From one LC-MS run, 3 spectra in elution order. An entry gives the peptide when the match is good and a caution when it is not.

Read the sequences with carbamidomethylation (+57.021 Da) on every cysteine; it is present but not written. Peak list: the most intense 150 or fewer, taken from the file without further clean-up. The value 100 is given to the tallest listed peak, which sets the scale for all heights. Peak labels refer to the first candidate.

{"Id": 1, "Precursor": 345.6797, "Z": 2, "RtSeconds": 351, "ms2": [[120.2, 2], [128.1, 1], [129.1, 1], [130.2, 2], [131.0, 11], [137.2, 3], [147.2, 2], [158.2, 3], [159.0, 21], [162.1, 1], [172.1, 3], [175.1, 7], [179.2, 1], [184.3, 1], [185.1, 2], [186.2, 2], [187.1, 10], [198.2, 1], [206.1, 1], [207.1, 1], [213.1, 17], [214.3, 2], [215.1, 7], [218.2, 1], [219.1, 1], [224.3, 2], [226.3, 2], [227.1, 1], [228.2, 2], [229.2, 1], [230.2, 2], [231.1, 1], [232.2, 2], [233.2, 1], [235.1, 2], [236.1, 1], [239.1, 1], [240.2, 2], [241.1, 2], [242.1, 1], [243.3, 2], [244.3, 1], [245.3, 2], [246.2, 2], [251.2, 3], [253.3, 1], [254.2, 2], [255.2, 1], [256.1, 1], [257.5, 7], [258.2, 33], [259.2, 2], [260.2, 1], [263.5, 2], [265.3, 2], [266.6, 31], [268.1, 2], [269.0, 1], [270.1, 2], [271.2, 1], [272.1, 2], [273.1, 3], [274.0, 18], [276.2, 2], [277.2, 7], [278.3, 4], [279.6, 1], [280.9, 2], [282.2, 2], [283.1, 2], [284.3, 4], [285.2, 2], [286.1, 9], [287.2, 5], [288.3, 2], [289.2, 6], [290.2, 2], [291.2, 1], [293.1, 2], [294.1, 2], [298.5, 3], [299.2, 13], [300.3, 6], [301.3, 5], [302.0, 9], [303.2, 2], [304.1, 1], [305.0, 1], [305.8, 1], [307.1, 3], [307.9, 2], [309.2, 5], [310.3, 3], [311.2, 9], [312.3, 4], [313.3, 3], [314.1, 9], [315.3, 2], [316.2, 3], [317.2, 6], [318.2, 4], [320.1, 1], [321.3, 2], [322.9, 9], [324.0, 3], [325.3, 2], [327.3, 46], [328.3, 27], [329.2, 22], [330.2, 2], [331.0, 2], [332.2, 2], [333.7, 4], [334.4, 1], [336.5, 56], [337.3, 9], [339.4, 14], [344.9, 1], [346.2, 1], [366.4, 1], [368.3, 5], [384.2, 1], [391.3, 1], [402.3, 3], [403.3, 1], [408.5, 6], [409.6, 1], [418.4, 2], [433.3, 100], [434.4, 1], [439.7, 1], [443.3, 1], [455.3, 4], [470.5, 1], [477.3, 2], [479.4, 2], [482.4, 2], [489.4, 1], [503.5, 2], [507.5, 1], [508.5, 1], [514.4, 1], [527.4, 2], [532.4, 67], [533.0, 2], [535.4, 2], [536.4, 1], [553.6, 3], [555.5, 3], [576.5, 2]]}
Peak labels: y1 = 175.1; y2 = 232.2; y3 = 289.2; y5 = 433.3; y6 = 532.4; y6++ = 266.6; b2 = 159.0; b3 = 258.2; b5 = 402.3; y1-NH3 = 158.2; y2-NH3 = 215.1; b3-H2O = 240.2; b4-H2O = 327.3; a2 = 131.0; precursor-H2O++ = 336.5; y5 isotope = 434.4
Candidate: SAVSGGGR, probability 0.85
Precursor error: -1.2 ppm
Intensity explained: 48%
Protein match: Large ribosomal subunit protein uL4 (rplD, A6QJ91)
Protein positions: 55-62

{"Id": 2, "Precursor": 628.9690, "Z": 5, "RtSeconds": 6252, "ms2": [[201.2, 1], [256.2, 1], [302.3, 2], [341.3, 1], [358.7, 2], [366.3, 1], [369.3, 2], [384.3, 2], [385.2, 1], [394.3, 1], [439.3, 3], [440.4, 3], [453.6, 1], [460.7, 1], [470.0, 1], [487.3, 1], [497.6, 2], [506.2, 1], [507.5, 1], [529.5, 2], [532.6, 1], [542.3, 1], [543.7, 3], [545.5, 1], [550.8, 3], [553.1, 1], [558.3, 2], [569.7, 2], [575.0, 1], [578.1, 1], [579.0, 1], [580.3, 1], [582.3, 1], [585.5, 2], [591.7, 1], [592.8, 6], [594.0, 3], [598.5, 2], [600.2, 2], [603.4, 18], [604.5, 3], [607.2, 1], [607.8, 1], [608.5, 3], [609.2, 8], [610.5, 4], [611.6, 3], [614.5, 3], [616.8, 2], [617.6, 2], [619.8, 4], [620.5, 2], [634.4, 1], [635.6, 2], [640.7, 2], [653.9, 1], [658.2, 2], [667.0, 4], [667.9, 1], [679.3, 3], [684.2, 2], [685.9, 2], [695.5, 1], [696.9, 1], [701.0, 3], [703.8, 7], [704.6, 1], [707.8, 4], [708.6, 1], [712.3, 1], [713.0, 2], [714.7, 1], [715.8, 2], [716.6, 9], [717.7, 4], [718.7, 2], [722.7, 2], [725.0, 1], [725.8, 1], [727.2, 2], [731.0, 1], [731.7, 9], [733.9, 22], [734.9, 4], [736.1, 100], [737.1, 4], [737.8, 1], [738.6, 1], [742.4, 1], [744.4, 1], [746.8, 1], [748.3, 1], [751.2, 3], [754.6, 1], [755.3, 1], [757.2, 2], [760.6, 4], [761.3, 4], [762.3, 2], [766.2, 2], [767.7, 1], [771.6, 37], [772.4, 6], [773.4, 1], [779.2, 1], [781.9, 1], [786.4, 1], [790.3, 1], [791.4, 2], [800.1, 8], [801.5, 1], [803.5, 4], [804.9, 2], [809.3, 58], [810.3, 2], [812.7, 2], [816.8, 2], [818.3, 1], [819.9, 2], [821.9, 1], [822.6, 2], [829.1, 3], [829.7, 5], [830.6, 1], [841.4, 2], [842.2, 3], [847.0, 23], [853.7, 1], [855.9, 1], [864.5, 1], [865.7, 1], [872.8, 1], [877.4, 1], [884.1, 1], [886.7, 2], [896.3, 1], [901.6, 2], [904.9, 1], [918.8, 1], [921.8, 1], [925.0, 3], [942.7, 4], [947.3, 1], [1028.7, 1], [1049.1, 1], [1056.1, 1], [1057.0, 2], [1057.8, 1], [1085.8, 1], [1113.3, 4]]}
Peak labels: no assignments
Candidate: no reliable match

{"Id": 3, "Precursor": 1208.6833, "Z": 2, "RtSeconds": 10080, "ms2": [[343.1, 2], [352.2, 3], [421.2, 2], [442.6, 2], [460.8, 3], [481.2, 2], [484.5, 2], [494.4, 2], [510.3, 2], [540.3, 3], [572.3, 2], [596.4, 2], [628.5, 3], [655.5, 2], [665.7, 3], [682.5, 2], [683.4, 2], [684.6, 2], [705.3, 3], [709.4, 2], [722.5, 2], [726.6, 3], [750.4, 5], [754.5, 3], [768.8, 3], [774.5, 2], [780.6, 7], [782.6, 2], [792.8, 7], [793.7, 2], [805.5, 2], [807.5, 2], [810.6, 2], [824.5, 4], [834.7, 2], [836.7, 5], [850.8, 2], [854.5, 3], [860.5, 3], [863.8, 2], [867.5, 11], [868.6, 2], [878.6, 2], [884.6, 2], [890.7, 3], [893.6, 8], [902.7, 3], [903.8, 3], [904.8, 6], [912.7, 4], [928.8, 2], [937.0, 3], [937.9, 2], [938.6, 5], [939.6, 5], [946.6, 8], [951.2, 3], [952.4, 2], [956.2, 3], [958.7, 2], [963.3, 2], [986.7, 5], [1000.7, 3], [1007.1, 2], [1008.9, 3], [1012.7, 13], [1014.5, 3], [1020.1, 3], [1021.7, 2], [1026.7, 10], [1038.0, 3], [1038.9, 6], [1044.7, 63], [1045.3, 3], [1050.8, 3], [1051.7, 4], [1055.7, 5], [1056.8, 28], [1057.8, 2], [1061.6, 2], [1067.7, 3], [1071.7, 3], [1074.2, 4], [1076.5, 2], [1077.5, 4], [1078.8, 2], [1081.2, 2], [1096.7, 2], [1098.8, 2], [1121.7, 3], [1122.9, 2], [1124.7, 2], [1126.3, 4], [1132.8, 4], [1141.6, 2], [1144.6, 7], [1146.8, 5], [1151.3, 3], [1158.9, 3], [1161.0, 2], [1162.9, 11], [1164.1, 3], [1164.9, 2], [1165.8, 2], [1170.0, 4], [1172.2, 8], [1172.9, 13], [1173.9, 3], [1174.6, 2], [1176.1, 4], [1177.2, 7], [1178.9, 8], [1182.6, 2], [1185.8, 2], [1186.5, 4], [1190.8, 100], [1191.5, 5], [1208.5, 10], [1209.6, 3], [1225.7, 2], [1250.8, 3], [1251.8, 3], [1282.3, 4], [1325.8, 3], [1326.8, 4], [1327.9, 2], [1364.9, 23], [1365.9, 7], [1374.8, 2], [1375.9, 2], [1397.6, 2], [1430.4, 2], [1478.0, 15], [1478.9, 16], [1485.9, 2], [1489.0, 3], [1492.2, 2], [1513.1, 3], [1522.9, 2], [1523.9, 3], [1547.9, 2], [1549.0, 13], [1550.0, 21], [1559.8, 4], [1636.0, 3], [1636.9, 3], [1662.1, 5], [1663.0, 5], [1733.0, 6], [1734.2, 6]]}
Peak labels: no assignments
Candidate: not identified

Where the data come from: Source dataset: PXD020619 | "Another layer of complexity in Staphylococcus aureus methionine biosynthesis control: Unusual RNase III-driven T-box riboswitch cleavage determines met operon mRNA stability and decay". The sample material stems from Staphylococcus aureus subsp. aureus str. Newman. The proteins had been digested by trypsin. Fragmentation by CID. Fragments were measured at unit resolution, so match them within 0.5 m/z.